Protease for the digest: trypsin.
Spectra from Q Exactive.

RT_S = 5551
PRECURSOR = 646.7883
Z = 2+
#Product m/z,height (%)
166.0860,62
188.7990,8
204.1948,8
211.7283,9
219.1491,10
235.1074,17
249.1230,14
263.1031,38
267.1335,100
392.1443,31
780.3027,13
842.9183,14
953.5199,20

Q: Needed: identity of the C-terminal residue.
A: Phenylalanine, F.

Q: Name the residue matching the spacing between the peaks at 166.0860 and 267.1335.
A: gap=101.0475; residue=threonine (T); residue mass=101.0477

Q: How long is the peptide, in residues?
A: 11 residues in total.

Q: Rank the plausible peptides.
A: FDEVSSDFVTF
Match probability: 0.99
Could also be: n/a

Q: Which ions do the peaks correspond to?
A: 267.1335: y2+; 166.0860: y1+; 263.1031: b2+; 392.1443: b3+; 235.1074: a2+; 249.1230: y2-H2O+; 780.3027: b7+